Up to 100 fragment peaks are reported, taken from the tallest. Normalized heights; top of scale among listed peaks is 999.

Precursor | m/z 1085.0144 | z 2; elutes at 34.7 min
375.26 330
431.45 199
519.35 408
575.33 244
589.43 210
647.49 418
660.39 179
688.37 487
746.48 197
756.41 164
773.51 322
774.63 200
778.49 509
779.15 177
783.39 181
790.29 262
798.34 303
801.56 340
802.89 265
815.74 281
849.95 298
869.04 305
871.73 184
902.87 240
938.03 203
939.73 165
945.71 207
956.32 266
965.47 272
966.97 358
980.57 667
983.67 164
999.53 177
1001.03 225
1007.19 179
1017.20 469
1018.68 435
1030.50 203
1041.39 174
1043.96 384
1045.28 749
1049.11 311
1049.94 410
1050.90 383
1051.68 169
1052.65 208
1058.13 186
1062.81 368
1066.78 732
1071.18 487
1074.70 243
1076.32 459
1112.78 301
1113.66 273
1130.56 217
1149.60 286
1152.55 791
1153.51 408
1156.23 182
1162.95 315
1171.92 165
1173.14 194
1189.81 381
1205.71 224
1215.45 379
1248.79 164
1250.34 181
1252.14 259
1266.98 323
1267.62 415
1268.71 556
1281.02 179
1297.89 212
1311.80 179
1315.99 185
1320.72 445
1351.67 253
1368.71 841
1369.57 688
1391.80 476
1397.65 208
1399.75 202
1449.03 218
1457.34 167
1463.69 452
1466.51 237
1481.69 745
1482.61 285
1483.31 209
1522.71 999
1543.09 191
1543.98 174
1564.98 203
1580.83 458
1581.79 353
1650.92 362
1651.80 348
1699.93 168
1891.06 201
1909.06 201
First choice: AFGAEIVLTDGDMAMQGSIDK, probability 0.99
Formula: C92H149N23O33S2; Calculated mass: 2168.0130 Da; Error: +0.6 ppm; Intensity explained: 41%; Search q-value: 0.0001; Residues whose order the peaks leave open: A1-I6, G17-S18, I19-K21
Interpreted peaks: 375.26: y3, 519.35: y5, 647.49: y6, 778.49: y7, 980.57: y9, 1152.55: y11, 1267.62: y12, 1368.71: y13, 1481.69: y14, 1580.83: y15, 589.43: b6, 688.37: b7, 801.56: b8, 1074.70: b11, 1189.81: b12, 1320.72: b13, 1391.80: b14, 1522.71: b15, 1650.92: b16, 1351.67: y13-NH3, 999.53: b10-H2O, 660.39: a7, 773.51: a8, 1076.32: precursor-H2O^2, 1153.51: y11 M+1, 1369.57: y13 M+1, 1482.61: y14 M+1, 1581.79: y15 M+1, 1651.80: b16 M+1

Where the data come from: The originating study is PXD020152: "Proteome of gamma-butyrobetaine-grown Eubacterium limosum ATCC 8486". The sample was obtained from Eubacterium limosum. The sample: strain: ATCC 8486; genome: CP019962.1; material: cells; treatment: gamma-butyrobetaine as growth substrate; dose: 50 mM; medium: defined anaerobic low salt medium. The digestion used trypsin. Measurements were performed with Orbitrap Fusion as the instrument. Fragment tolerance: 0.5 m/z.